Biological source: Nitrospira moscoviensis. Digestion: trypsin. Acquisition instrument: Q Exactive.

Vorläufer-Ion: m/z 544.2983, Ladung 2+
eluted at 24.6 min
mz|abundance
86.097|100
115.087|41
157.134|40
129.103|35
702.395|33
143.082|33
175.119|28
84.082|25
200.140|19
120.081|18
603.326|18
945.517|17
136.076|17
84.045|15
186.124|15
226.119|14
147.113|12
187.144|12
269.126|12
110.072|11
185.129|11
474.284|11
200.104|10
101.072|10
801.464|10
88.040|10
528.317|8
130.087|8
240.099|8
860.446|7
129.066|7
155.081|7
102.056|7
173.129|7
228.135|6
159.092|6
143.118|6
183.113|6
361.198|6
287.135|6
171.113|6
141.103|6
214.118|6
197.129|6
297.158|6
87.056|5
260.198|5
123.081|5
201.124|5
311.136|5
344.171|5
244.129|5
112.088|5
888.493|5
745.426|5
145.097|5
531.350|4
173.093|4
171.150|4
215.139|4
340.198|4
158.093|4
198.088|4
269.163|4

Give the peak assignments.
y1 = 175.12; y2 = 361.20; y3 = 474.28; y4 = 603.33; y5 = 702.40; y6 = 801.46; y7 = 888.49; y8 = 945.52; b2 = 143.08; b3 = 200.10; b4 = 287.14; y1-NH3 = 158.09; y2-NH3 = 344.17; b4-H2O = 269.13; a2 = 115.09; internal AG-CO = 101.07; internal AG = 129.07; internal GSV-H2O = 226.12; internal GSV = 244.13; E-H2O immonium = 84.05; L/I immonium = 86.10; E immonium = 102.06; R-NH3 immonium = 112.09; W immonium = 159.09

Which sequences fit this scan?
AAGSVVELWR, probability 99%

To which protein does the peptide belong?
DUF4136 domain-containing protein (NITMOv2_0893, A0A0K2G8P2), residues 152 to 161.

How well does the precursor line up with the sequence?
The m/z should be 544.2984 in theory, so the error is -0.1 ppm.

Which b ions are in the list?
b2, b3 and b4.

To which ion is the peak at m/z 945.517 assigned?
m/z 945.517 represents y8, namely the last 8 residues (GSVVELWR), charge 1+.